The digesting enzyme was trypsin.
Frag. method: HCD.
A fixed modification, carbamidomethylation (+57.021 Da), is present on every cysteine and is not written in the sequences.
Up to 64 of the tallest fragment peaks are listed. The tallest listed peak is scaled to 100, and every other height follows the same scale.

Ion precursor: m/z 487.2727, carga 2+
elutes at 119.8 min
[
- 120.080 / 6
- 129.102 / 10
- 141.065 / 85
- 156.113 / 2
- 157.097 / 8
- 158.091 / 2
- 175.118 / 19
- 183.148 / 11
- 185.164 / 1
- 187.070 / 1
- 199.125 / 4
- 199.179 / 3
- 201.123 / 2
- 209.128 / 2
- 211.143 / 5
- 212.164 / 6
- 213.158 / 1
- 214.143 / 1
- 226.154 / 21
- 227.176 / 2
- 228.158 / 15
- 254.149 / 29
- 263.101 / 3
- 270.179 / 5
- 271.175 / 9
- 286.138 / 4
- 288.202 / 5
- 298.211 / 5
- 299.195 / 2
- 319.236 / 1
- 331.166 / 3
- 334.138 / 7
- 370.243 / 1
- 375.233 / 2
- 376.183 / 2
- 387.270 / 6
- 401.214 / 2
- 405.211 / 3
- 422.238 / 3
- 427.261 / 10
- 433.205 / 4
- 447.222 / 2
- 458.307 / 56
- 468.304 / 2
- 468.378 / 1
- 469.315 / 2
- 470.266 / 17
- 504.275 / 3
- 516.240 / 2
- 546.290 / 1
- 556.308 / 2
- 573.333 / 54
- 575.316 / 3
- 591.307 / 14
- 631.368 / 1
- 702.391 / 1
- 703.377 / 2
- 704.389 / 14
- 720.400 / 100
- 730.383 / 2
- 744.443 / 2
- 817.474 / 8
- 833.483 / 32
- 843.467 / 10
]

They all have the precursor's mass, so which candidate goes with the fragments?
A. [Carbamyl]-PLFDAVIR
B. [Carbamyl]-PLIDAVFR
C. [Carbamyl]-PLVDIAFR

Option A, [Carbamyl]-PLFDAVIR.

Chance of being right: 99%
Peak identities: 175.12 = y1 | 288.20 = y2 | 387.27 = y3 | 458.31 = y4 | 573.33 = y5 | 720.40 = y6 | 833.48 = y7 | 141.07 = b1 | 254.15 = b2 | 401.21 = b3 | 516.24 = b4 | 158.09 = y1-NH3 | 271.18 = y2-NH3 | 370.24 = y3-NH3 | 556.31 = y5-NH3 | 702.39 = y6-H2O | 703.38 = y6-NH3 | 226.15 = a2 | 185.16 = int VI-CO | 187.07 = int DA | 213.16 = int VI | 263.10 = int FD | 286.14 = int DAV | 334.14 = int FDA | 376.18 = int LFD | 433.21 = int FDAV | 447.22 = int LFDA | 120.08 = immonium F